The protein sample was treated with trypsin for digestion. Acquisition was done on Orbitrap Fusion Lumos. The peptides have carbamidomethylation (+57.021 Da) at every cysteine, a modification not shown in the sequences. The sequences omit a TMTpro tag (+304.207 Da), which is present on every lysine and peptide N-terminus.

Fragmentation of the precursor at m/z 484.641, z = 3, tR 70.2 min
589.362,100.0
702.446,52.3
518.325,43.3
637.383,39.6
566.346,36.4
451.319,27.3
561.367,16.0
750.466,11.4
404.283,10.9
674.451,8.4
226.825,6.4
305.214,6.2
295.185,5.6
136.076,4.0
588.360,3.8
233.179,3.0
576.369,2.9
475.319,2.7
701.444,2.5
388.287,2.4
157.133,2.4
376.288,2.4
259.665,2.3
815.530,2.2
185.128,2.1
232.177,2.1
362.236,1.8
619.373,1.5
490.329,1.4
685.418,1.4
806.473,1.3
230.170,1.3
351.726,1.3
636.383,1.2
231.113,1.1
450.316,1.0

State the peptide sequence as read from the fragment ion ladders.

Precursor: m/z 484.641; charge: 3+; neutral mass: 1450.901 Da.

Starting from water plus a proton (19.018), the y series reads from the C-terminus:
y1 451.319: +432.301 = K(+304.21)
y2 566.346: +115.027 = D
y3 637.383: +71.037 = A
y4 750.466: +113.083 = L/I
Step from the last y ion to MH+: 701.44 = a gap of unknown composition

b series, read from the N-terminus, beginning at a proton (1.007):
b1 404.283: +403.276 = V with the terminal +304.21
b2 518.325: +114.042 = N
b3 589.362: +71.037 = A
b4 702.446: +113.084 = L/I
b5 815.530: +113.084 = L/I
Final b -> MH+ less water: 618.37 = maybe K(+304.21) + W; order not shown

The matched sequence, VNALLADK, has a theoretical mass of 1450.900 Da. Telling L from I takes more than these masses.

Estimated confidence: 0.99
Assignments: 157.133 AL-CO internal, 185.128 AL internal, 305.214 cleaved tag, 376.288 a1, 404.283 b1, 451.319 y1, 490.329 a2, 518.325 b2, 561.367 a3, 566.346 y2, 589.362 b3, 619.373 y3-H2O, 637.383 y3, 674.451 a4, 685.418 b4-NH3, 702.446 b4, 750.466 y4, 815.530 b5